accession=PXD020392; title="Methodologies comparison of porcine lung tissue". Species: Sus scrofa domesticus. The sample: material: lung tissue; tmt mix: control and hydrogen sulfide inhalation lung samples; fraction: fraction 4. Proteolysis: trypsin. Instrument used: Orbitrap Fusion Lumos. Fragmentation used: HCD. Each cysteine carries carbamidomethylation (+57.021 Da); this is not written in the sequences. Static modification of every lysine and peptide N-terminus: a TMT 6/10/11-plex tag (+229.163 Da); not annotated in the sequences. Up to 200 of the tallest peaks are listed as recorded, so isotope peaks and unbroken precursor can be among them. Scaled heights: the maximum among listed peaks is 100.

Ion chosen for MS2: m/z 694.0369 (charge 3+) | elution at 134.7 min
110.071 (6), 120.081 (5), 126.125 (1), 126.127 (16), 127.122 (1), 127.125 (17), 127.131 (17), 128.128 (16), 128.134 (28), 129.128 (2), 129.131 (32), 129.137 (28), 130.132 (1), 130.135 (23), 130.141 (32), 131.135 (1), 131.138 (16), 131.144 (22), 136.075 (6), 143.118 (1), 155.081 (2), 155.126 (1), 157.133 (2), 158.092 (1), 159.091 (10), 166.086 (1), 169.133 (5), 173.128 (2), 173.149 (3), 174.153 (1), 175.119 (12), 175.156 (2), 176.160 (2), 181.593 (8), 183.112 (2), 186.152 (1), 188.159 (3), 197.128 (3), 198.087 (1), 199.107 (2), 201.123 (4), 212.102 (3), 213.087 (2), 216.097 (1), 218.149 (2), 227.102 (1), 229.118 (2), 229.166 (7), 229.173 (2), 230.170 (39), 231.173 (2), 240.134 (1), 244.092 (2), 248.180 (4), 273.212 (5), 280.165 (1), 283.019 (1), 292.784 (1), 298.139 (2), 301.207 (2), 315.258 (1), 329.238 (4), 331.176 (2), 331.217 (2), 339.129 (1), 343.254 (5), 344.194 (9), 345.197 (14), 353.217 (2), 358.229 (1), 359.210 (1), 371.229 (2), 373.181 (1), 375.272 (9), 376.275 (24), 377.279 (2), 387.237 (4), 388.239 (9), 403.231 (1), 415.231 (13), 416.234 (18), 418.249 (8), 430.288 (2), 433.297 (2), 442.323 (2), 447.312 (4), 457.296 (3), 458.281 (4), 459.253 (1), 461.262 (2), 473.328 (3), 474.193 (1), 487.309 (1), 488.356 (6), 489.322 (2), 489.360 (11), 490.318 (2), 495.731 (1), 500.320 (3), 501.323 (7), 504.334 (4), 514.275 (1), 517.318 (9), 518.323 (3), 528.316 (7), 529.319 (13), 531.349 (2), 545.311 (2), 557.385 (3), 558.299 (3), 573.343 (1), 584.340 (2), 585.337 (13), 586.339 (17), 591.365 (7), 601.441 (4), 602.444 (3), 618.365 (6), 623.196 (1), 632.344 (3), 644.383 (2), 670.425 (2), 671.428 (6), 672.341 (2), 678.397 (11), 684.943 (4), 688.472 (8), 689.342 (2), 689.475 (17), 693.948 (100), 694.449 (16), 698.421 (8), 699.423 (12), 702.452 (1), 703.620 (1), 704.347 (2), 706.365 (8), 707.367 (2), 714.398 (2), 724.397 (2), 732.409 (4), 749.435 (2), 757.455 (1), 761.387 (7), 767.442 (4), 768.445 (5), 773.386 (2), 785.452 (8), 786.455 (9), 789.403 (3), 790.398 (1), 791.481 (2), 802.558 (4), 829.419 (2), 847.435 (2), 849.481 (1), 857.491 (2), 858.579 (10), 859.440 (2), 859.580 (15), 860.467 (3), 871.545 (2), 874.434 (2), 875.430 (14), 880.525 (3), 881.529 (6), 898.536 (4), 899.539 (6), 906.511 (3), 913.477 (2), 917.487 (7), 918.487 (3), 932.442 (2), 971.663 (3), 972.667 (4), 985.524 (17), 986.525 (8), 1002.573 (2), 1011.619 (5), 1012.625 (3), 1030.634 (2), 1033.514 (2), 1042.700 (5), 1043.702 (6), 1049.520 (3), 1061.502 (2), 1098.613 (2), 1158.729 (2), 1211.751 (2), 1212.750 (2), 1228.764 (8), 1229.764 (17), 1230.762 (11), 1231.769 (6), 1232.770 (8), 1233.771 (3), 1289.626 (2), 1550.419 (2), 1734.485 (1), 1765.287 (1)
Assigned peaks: tag reporter 126.13, tag reporter 126.13, tag reporter 127.12, tag reporter 127.13, tag reporter 127.13, tag reporter 128.13, tag reporter 128.13, tag reporter 129.13, tag reporter 129.13, tag reporter 129.14, tag reporter 130.13, tag reporter 130.14, tag reporter 130.14, tag reporter 131.14, tag reporter 131.14, tag reporter 131.14, immonium W 159.09, whole tag 230.17, whole tag iso1 231.17, b1+ 329.24, y1+ 376.28, y1+ iso1 377.28, y6-H2O++ 387.24, a2+ 430.29, y2+ 447.31, b2+ 458.28, y3-NH3+ 487.31, y3+ 504.33, a3+ 517.32, a3+ iso1 518.32, b3+ 545.31, y4+ 591.37, b4+ 632.34, y5+ 678.40, b5+ 761.39, y6+ 791.48, a6+ 847.44, b6+ 875.43, y7+ 906.51, y8-NH3+ 1002.57, a7+ 1033.51, b7+ 1061.50, b9+ 1289.63
Assignment: VESSENWLDISSGAK (confident)
Modifications: only the fixed ones; Calculated mass: 2079.0890 Da; Precursor mass error: -0.1 ppm; Bond coverage: 14 of 14; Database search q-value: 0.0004; Observed mass: 2079.089 Da
Apparently also in the isolation window: DAIGISLLK, charge 2, m/z 694.45; its peaks: b2+ 416.23, y2+ 489.36, b3+ 529.32, b4+ 586.34, y3+ 602.44, y4+ 689.48, b5+ 699.42, b6+ 786.46, y5+ 802.56, y6+ 859.58, b7+ 899.54, y7+ 972.67, b8+ 1012.63, y8+ 1043.70